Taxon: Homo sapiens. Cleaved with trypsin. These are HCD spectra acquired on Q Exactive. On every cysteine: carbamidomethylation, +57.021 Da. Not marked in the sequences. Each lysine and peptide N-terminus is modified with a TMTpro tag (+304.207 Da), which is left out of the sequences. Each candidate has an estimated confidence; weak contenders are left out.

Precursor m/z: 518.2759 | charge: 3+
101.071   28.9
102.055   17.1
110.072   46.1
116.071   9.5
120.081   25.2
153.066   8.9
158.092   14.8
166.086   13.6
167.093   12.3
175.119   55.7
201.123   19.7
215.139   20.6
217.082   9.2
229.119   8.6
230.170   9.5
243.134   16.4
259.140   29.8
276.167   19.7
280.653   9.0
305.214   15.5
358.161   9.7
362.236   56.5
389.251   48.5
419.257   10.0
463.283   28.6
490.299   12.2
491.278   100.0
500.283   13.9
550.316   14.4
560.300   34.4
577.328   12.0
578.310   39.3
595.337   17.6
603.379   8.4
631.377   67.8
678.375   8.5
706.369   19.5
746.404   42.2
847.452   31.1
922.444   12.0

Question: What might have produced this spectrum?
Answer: GESQTDIEITR
Confidence: high

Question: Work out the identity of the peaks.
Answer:
* 175.12 = y1
* 276.17 = y2
* 389.25 = y3
* 631.38 = y5
* 746.40 = y6
* 847.45 = y7
* 362.24 = b1
* 491.28 = b2
* 578.31 = b3
* 706.37 = b4
* 922.44 = b6
* 158.09 = y1-NH3
* 259.14 = y2-NH3
* 500.28 = y4-H2O
* 560.30 = b3-H2O
* 463.28 = a2
* 550.32 = a3
* 678.38 = a4
* 201.12 = int DI-CO
* 215.14 = int IT
* 217.08 = int ES
* 229.12 = int DI
* 243.13 = int IE
* 358.16 = int DIE
* 101.07 = Imm-Q
* 102.06 = Imm-E
* 305.21 = intact tag

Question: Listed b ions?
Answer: b1, b2, b3, b4 and b6.

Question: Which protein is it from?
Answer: T-complex protein 1 subunit gamma (CCT3, P49368), residues 250 to 260.

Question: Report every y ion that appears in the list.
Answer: y1, y2, y3, y5, y6 and y7.

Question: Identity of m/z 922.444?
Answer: It is b6 at m/z 922.444: the first 6 residues (GESQTD), charge 1+.